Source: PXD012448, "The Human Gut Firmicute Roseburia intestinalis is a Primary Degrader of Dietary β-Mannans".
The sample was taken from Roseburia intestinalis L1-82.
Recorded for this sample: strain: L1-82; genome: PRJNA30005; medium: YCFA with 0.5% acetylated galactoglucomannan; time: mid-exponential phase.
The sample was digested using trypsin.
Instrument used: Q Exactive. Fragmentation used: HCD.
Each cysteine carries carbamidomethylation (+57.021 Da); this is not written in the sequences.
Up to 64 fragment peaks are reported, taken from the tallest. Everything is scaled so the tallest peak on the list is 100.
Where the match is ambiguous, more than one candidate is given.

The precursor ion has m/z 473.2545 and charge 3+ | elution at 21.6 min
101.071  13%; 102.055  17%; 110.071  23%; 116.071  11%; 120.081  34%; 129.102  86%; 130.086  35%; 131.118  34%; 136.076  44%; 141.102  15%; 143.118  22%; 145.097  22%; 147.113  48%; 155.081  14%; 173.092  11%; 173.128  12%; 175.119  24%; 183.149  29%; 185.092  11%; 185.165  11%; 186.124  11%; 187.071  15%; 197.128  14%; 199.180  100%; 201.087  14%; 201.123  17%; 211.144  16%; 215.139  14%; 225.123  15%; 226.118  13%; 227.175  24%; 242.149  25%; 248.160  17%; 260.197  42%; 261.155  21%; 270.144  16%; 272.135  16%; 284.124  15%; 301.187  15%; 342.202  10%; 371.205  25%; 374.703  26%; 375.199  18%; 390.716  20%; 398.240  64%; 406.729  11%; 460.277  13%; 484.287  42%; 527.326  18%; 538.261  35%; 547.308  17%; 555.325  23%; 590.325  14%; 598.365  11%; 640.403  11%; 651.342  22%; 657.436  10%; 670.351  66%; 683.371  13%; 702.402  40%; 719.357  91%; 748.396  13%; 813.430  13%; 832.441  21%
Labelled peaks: 147.113 = y1, 261.155 = y2, 375.199 = y3, 538.261 = y4, 651.342 = y5, 748.396 = y6, 374.703 = y6 2+, 272.135 = b2, 371.205 = b3, 484.287 = b4, 555.325 = b5, 670.351 = b6, 129.102 = y1-H2O, 130.086 = y1-NH3, 527.326 = a5, 284.124 = internal ADP, 136.076 = Imm-Y
Suggested sequence: RDVLADPLYNNK
ID confidence: very high, 99%
Other contenders: nothing close
PTMs: none; Chemical formula: C62H100N18O20; Error: +3.9 ppm; Share of listed intensity explained: 35%; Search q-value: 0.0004; Organism: Roseburia intestinalis; Neutral mass: 1416.742 Da; Order not shown by the fragments: R1-D2